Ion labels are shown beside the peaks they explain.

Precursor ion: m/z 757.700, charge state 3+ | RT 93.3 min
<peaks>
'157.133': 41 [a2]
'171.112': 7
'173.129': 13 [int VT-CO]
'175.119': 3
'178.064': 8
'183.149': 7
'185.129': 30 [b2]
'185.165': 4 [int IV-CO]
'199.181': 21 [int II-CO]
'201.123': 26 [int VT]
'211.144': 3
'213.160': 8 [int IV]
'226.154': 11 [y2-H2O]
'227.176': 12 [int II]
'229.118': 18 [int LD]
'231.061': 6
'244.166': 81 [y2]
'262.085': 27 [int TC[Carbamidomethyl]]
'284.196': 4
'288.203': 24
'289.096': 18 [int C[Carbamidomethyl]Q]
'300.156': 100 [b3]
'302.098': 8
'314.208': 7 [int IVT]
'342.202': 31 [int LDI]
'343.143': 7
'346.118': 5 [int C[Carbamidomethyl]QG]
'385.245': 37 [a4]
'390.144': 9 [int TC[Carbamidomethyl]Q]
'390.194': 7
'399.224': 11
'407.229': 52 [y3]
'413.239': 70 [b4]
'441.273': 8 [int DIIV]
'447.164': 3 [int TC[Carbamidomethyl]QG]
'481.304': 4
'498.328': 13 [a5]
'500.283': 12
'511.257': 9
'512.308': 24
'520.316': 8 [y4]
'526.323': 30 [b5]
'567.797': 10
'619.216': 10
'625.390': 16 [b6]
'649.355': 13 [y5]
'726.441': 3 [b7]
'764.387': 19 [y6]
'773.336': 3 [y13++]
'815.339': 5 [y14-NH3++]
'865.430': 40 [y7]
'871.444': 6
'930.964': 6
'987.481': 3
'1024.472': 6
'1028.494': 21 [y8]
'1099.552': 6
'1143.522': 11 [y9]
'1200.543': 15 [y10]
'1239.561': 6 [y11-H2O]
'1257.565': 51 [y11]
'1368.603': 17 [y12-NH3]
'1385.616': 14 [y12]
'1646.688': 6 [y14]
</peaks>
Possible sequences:
1. ALDIIVTC[Carbamidomethyl]QGGDYTN[Deamidated]EIYPK (prob. 0.99)
Elemental formula: C100H155N23O35S
Calculated monoisotopic mass: 2270.0777 Da
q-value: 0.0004
Protein match: Aspartate-semialdehyde dehydrogenase (asd, P0A9R0)
Protein positions: 65-84
Stretches of unproven order: A1-L2, P19-K20

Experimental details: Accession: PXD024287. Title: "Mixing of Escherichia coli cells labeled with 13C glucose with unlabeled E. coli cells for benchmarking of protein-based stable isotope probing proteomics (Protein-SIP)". organism=Escherichia coli. Sample details: strain: K-12; material: cell pellet; medium: M9 minimal medium with glucose. Protease for the digest: trypsin. For these measurements the instrument was Q Exactive Plus and fragmentation was done by HCD.